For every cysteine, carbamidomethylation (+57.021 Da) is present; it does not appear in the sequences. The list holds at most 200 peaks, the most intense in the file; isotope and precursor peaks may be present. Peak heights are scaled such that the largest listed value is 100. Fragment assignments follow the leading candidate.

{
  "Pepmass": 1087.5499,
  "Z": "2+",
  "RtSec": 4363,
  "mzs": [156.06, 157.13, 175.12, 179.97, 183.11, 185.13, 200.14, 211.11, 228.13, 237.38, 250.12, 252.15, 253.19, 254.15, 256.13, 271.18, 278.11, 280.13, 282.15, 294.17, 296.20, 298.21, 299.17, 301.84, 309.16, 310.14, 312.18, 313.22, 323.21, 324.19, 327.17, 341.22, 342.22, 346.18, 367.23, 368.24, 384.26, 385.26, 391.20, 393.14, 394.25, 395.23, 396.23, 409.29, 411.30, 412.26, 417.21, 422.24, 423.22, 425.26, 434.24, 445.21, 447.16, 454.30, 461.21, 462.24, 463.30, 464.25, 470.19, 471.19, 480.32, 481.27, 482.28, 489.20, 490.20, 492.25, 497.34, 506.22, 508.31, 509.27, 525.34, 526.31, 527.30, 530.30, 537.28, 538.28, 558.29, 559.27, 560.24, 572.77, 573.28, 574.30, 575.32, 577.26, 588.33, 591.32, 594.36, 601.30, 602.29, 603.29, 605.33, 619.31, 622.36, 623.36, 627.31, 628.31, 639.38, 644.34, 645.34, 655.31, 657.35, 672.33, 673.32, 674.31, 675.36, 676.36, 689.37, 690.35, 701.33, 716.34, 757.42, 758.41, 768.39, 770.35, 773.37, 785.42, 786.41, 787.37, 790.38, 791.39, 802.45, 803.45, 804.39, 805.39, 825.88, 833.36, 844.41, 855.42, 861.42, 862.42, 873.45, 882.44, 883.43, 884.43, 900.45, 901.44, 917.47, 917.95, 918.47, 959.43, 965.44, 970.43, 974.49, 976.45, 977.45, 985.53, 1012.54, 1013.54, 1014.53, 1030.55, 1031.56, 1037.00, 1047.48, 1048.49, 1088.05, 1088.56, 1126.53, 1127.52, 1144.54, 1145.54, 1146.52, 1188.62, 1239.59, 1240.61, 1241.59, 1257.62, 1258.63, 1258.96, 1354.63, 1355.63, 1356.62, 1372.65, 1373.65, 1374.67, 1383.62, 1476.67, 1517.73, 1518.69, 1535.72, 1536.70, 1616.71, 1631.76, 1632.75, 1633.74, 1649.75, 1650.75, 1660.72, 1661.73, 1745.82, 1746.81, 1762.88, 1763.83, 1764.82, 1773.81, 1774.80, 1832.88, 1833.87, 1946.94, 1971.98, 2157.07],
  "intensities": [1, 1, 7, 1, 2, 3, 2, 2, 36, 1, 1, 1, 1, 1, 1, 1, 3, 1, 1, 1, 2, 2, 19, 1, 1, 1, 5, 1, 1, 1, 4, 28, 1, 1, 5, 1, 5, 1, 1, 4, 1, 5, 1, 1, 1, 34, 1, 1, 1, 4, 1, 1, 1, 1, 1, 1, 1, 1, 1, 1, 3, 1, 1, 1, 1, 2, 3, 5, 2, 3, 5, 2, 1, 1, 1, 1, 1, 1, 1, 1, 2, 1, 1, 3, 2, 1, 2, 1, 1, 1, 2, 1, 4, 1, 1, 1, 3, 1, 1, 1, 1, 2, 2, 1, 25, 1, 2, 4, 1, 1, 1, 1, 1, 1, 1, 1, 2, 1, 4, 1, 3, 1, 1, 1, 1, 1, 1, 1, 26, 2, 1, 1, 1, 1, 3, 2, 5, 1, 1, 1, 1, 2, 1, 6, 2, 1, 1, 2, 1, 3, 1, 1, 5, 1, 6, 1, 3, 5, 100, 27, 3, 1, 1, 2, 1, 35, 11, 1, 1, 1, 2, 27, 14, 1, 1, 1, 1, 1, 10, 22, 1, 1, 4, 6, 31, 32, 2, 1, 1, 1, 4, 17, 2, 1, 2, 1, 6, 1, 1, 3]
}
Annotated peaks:
- int. LA-CO, 157.13
- y1, 175.12
- int. LA, 185.13
- a2, 200.14
- b2-NH3, 211.11
- b2, 228.13
- int. NY-CO, 250.12
- int. NY, 278.11
- y2-H2O, 294.17
- int. LAI, 298.21
- int. NLA, 299.17
- y2, 312.18
- a3, 313.22
- b3-H2O, 323.21
- b3-NH3, 324.19
- b3, 341.22
- b3 13C, 342.22
- a4, 384.26
- a4 13C, 385.26
- int. INY, 391.20
- int. NYD, 393.14
- b4-H2O, 394.25
- b4-NH3, 395.23
- b4-NH3 13C, 396.23
- b4, 412.26
- y3, 425.26
- int. AINY, 462.24
- int. PADAD, 470.19
- int. PADAD 13C, 471.19
- a5, 497.34
- int. INYD, 506.22
- b5, 525.34
- y10 2+, 572.77
- y4, 588.33
- b6-NH3, 622.36
- b6-NH3 13C, 623.36
- b6, 639.38
- y5-H2O, 657.35
- y5, 675.36
- y5 13C, 676.36
- b7-NH3, 785.42
- y6, 790.38
- y6 13C, 791.39
- b7, 802.45
- y7, 861.42
- y7 13C, 862.42
- b8-NH3, 900.45
- b8, 917.47
- b8 13C, 918.47
- y8-NH3, 959.43
- y8, 976.45
- y8 13C, 977.45
- b9-H2O, 1012.54
- b9-NH3, 1013.54
- b9, 1030.55
- b9 13C, 1031.56
- y9, 1047.48
- y9 13C, 1048.49
- y10-H2O, 1126.53
- y10-NH3, 1127.52
- y10, 1144.54
- y10 13C, 1145.54
- y11-NH3, 1240.61
- y11, 1257.62
- y11 13C, 1258.63
- y12-H2O, 1354.63
- y12-NH3, 1355.63
- y12, 1372.65
- y12 13C, 1373.65
- y12 13C2, 1374.67
- y13-NH3, 1518.69
- y13, 1535.72
- y14-H2O, 1631.76
- y14, 1649.75
- y14 13C, 1650.75
- y15-NH3, 1745.82
- y15-NH3 13C, 1746.81
- y16, 1833.87
Putative peptide: INLAINYDLPADADSYLHR
Confidence in the match: firm
Mods: none | Chemical formula: C97H148N26O31 | Calculated monoisotopic mass: 2173.0804 Da | Matched intensity: 77% | Backbone bonds with an ion: 17 of 18 | From protein: ATP-dependent RNA helicase SUB2 (SMACR_05233, A0A8S8ZT97) | Protein's organism: Sordaria macrospora | Neutral mass: 2173.085 Da | Residues the ladder does not order: I1-N2

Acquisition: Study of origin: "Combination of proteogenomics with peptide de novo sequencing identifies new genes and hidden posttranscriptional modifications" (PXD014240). Organism of origin: Sordaria macrospora. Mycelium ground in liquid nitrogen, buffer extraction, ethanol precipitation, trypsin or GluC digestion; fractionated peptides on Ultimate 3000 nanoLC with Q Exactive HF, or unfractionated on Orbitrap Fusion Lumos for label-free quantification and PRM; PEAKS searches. Recorded for this sample: strain: R19027 (wild type); genotype: wild type; genome: PRJNA391581; material: mycelium; time: 7 days; medium: BMM liquid medium; method: trypsin digestion, pH 8. For digestion, trypsin was used.